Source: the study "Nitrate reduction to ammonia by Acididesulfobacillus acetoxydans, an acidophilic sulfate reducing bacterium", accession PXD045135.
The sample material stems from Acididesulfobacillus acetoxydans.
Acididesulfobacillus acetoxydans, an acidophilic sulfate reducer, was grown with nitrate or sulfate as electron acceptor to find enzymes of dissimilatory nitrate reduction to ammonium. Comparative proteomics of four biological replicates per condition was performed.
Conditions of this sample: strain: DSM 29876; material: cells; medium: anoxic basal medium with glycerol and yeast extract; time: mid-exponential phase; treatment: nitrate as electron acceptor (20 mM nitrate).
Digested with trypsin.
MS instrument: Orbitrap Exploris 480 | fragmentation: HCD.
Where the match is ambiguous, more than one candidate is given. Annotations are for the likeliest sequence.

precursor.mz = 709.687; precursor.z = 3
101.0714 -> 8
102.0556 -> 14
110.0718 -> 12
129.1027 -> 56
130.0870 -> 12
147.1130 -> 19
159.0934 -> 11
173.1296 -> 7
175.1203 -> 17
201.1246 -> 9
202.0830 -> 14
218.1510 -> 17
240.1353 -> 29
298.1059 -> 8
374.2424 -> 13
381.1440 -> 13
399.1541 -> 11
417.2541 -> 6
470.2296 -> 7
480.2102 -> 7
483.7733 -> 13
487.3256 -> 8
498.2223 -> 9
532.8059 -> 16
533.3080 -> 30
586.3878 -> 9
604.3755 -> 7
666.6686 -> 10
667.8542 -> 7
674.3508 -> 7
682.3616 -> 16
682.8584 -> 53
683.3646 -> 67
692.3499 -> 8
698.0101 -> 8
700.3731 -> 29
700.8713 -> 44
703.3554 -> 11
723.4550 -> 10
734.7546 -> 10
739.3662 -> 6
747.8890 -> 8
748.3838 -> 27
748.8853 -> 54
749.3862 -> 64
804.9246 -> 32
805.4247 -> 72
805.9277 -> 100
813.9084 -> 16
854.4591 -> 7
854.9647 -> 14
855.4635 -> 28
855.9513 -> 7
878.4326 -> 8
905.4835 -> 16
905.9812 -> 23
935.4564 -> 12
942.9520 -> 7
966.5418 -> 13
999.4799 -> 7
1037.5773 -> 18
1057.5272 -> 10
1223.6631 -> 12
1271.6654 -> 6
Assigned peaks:
y1 147.11
y2 218.15
y4 374.24
y5 487.33
y6 586.39
y7 723.46
y9 966.54
y9(2+) 483.77
y10 1037.58
y11 1223.66
y15(2+) 813.91
y16(2+) 878.43
y17(2+) 935.46
y18(3+) 666.67
y1-18 129.10
y1-17 130.09
y2-17 201.12
y12-17(2+) 667.85
b2-18 240.14
a1 102.06
immonium Q 101.07
immonium H 110.07
immonium W 159.09
Best candidate: EKNESGMQWADQHVIGVAK
Confidence: secure, 99%
Explained intensity: 27%
Bond coverage: 13 of 18
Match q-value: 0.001
Source protein: Ferritin- like diiron domain protein (DEACI_0288, A0A8S0WDX7)
Residues: 34-52
Species: Acididesulfobacillus acetoxydans
Precursor neutral mass: 2126.039 Da